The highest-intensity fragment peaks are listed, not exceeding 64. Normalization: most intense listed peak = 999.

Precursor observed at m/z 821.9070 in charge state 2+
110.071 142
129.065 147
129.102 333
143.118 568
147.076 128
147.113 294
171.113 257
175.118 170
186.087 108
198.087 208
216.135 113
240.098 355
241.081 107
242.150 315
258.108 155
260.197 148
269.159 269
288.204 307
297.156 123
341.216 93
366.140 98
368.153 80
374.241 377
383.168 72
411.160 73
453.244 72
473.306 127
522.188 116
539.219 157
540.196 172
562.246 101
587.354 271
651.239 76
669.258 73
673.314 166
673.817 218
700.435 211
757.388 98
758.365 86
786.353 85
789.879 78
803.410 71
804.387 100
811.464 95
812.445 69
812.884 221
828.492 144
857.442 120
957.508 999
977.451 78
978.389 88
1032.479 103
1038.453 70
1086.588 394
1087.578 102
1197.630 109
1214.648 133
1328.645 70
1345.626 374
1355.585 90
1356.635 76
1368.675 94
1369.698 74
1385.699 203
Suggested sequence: EQGNQEEQLNVNLK - 99%
Chemical formula: C67H111N21O27 | Calculated monoisotopic mass: 1641.7958 Da | Error: +2.2 ppm | Cleavages seen: 11 of 13 | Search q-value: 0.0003 | Protein: Basal cell adhesion molecule (Bcam, Q9ESS6) | Location: 300-313 | Precursor neutral mass: 1641.799 Da
Assignments: 129.102: y(1)-18, 147.113: y(1), 240.098: b(2)-18, 241.081: b(2)-17, 258.108: b(2), 260.197: y(2), 374.241: y(3), 411.160: b(4)-18, 473.306: y(4), 539.219: b(5)-18, 540.196: b(5)-17, 587.354: y(5), 669.258: b(6)-17, 700.435: y(6), 757.388: y(13)(2+), 811.464: y(7)-17, 812.884: prec-18(2+), 828.492: y(7), 1038.453: b(9)-18, 1086.588: y(9), 1197.630: y(10)-17, 1214.648: y(10), 1368.675: y(12)-17, 1385.699: y(12)

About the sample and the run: organism=Rattus norvegicus. Conditions of this sample: strain: BXH6 recombinant inbred; material: liver; genotype: Tuft1 nonsense mutant. Protease: trypsin. Instrument used: Orbitrap Exploris 480. Fragmentation used: HCD.